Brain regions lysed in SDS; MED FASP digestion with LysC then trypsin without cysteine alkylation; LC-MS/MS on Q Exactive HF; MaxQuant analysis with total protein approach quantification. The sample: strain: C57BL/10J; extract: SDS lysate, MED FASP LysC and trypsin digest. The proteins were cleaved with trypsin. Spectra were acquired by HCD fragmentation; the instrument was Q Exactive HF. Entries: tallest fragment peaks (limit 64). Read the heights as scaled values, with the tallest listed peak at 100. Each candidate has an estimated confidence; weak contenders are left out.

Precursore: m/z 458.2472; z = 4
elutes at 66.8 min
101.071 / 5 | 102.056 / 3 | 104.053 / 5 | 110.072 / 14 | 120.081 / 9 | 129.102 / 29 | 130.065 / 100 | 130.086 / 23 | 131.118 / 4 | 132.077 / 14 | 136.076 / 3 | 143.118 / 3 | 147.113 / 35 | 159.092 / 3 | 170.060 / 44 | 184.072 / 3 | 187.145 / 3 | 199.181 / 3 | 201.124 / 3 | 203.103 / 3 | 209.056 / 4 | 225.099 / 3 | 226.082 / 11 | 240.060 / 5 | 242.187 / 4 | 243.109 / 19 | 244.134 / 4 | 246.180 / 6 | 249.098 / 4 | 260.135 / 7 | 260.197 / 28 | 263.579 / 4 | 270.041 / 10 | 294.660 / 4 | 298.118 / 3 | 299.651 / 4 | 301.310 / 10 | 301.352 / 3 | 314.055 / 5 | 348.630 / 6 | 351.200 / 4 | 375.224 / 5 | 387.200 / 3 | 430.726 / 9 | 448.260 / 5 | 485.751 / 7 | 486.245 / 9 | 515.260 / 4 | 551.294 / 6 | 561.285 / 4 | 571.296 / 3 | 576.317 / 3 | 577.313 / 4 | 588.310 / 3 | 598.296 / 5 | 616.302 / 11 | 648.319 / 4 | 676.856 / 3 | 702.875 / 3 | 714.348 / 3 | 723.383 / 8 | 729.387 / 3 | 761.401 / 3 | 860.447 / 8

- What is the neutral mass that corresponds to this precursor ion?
  First m/z − 1.00728, then × 4: 1828.960 Da.

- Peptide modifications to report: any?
  None to report.

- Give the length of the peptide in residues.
  Peptide length = 15 residues.

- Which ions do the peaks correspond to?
  imm(Q) = 101.071, imm(E) = 102.056, imm(M) = 104.053, imm(H) = 110.072, imm(F) = 120.081, y(1)-H2O = 129.102, y(1)-NH3 = 130.086, y(1) = 147.113, a(2) = 203.103, y(2) = 246.180, b(5)-H2O 2+ = 299.651, b(3) = 387.200, y(7) 2+ = 430.726, y(4) = 448.260, y(8)-NH3 2+ = 486.245, b(4) = 515.260, y(9) 2+ = 551.294, y(5) = 576.317, a(5) = 588.310, b(5)-H2O = 598.296, b(5) = 616.302, y(6) = 723.383, b(6) = 729.387, y(7) = 860.447

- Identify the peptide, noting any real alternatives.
  TERQTLIQHFQAMVK
Posterior probability: 0.99

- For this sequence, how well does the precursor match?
  m/z calculated: 458.2477. Resulting error: -1.1 ppm.